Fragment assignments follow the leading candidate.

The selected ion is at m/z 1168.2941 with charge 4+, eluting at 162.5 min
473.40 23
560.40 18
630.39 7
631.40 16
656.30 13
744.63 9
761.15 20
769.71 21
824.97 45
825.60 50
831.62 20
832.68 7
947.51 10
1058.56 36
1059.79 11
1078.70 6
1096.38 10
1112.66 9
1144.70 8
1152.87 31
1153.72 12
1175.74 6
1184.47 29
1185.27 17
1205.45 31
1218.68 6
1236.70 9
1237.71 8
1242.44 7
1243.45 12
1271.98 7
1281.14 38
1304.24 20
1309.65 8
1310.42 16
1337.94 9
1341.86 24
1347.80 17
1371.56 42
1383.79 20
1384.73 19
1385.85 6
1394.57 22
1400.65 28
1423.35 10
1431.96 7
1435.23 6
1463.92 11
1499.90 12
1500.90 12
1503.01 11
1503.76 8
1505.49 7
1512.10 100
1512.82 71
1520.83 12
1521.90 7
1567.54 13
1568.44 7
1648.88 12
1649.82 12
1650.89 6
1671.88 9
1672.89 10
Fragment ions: {"473.40": "y2", "560.40": "y3", "631.40": "y4", "744.63": "y5", "831.62": "y6", "1058.56": "y8", "1499.90": "y11", "1671.88": "y13", "1184.47": "y19^2", "1512.10": "y25^2", "1371.56": "y35^3", "630.39": "b4", "947.51": "b7", "1078.70": "b8", "1236.70": "b10", "1383.79": "b11", "1520.83": "b12", "761.15": "b12^2", "1648.88": "b13", "824.97": "b13^2", "1152.87": "b19^2", "1431.96": "b24^2", "1309.65": "b33^3", "1218.68": "b10-18", "832.68": "y6 iso1", "1237.71": "b10 iso1", "1384.73": "b11 iso1", "1500.90": "y11 iso1", "1521.90": "b12 iso1", "1649.82": "b13 iso1", "1672.89": "y13 iso1"}
Putative peptide: (tmt)-ESLATSEMSAFHQPGPC(cam)EDPSC(cam)LTHGDYYDNLSLASPK(tmt) (prob. 0.99)
Mods: a TMT 6/10/11-plex tag on the N-terminus, carbamidomethylation on C17, carbamidomethylation on C22 and a TMT 6/10/11-plex tag on K38 | Mass error: +0.4 ppm | Share of listed intensity explained: 52% | Source protein: LIM domain-containing protein 1 (LIMD1, Q9UGP4) | Location: 152-189 | Measured neutral mass: 4669.147 Da | Residues the ladder does not order: E1-L3, T5-E7, S9-A10, P14-D19, P20-T24, G26-D27, Y28-D30, N31-L32, P37-K38

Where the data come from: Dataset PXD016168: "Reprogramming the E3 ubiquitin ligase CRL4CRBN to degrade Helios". Organism of origin: Homo sapiens. Sample details: run type: fraction series; strain: Jurkat; material: cells; health: T-cell acute lymphoblastic leukemia cell line; time: 4 hours; tmt channels: vehicle (DMSO) x3, ALV1 1 µM, ALV2 1 µM; fraction: 21. Protease: trypsin. Instrument: Orbitrap Fusion Lumos, CID. Fragment m/z values are accurate only to about 0.5.